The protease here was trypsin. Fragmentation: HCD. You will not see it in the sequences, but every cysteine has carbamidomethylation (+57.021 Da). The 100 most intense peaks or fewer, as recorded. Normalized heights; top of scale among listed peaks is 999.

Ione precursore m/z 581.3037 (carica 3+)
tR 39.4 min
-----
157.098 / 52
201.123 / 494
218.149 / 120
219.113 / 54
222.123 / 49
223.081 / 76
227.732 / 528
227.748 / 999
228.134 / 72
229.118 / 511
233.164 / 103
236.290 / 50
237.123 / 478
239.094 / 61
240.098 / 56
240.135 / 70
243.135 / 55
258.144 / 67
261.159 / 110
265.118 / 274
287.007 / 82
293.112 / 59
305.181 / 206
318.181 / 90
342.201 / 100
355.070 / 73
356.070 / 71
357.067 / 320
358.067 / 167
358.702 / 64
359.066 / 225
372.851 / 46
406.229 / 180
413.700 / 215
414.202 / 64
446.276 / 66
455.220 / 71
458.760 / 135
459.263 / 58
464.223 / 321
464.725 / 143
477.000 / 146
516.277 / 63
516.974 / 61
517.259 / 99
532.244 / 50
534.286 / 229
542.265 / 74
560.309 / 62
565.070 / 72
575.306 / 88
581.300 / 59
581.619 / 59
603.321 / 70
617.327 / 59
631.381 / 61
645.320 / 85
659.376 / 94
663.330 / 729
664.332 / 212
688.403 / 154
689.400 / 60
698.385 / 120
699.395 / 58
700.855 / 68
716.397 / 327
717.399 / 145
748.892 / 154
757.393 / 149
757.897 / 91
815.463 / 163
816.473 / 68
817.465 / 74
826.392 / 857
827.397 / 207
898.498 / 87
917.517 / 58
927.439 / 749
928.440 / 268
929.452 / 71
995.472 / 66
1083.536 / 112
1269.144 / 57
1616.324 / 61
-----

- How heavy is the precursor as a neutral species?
  With 1.00728 as the proton mass, (m/z − 1.00728) × 3 = 1740.889 Da.

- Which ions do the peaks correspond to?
  218.15 = y2, 305.18 = y3, 406.23 = y4, 534.29 = y5, 663.33 = y6, 826.39 = y7, 413.70 = y7^2+, 927.44 = y8, 464.22 = y8^2+, 1083.54 = y10, 542.27 = y10^2+, 700.86 = y13^2+, 757.39 = y14^2+, 229.12 = b2, 342.20 = b3, 659.38 = b6, 716.40 = b7, 815.46 = b8, 516.28 = y5-H2O, 517.26 = y5-NH3, 645.32 = y6-H2O, 455.22 = y8-H2O^2+, 698.39 = b7-H2O, 898.50 = b9-H2O, 201.12 = a2, 631.38 = a6, 688.40 = a7, 575.31 = precursor-H2O^3+, 581.30 = precursor^3+, 157.10 = internal-GV, 228.13 = internal-GLG, 233.16 = internal-LF-CO, 237.12 = internal-TY-CO, 240.14 = internal-GVT-H2O, 243.14 = internal-EL, 258.14 = internal-GVT, 261.16 = internal-LF, 265.12 = internal-TY, 293.11 = internal-YE, 318.18 = internal-LFG, 414.20 = y7^2+ iso1, 464.73 = y8^2+ iso1, 664.33 = y6 iso1, 689.40 = a7 iso1, 717.40 = b7 iso1, 757.90 = y14^2+ iso1, 816.47 = b8 iso1, 827.40 = y7 iso1, 928.44 = y8 iso1, 929.45 = y8 iso2

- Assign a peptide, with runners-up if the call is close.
  VELFGLGVTYEQTSAK - 0.99

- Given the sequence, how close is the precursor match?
  The expected m/z is 581.3051, making the error -2.4 ppm.

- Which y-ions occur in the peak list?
  y2, y3, y4, y5, y6, y7, y8, y10, y13 and y14.

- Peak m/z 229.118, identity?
  Peak at m/z 229.118, assigned b2: the first 2 residues (VE), charge 1+.